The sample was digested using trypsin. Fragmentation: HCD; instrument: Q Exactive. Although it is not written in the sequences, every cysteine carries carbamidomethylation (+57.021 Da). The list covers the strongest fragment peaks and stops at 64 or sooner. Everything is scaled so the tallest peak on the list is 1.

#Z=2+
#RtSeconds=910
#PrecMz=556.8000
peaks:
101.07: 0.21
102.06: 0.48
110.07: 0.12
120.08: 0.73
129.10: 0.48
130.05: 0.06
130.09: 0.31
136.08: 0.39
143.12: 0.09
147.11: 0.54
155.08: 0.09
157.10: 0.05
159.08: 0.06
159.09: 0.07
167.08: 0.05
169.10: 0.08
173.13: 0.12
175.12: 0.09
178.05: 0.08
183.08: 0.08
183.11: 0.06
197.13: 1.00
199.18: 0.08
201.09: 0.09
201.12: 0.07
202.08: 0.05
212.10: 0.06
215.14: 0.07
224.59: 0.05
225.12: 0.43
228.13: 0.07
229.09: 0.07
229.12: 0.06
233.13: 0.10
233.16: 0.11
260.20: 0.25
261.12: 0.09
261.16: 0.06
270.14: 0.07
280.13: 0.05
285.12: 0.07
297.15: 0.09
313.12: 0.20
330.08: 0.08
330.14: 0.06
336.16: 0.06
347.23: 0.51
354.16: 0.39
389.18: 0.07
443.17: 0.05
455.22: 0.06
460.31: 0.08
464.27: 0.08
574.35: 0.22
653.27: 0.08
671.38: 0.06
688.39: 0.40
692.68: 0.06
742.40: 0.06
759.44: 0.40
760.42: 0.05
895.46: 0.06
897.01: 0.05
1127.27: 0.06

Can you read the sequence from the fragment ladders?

Precursor record: m/z 556.8000 | charge 2+ | neutral mass 1111.585 Da.

The y-ion series, read from the C-terminus, with a start of 19.018 (water plus a proton):
y1 147.11: +128.09 = K
y2 260.20: +113.09 = L/I
y3 347.23: +87.03 = S
y4 460.31: +113.08 = L/I
y5 574.35: +114.04 = N
y6 688.39: +114.04 = N
y7 759.44: +71.05 = A
Last y -> MH+ (whole peptide): 353.15 = a stretch that the mass alone does not identify

Here is the b series, read from the N-terminus and starting from a proton (1.007):
b 225.12: +224.11 = a stretch that the mass alone does not identify
b 354.16: +129.04 = E

These steps get as far as [224.11]EANNLSLK, leaving the gaps open. L is written for L/I.

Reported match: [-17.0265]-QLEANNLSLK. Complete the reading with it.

The gap of 224.11 is [-17.0265]-QL, calculated 224.116.
Total: 1111.587 Da calculated, 1111.585 Da from the precursor.

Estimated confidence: very strong
What each peak is: imm Q at 101.07, imm E at 102.06, y1-H2O at 129.10, y1-NH3 at 130.09, y1 at 147.11, internal LS-CO at 173.13, internal EA-H2O at 183.08, internal LS-H2O at 183.11, a2 at 197.13, internal EA at 201.09, internal LS at 201.12, b2 at 225.12, internal NL at 228.13, internal NN at 229.09, y2 at 260.20, b3-H2O at 336.16, y3 at 347.23, b3 at 354.16, y4 at 460.31, y5 at 574.35, y6 at 688.39, y7-NH3 at 742.40, y7 at 759.44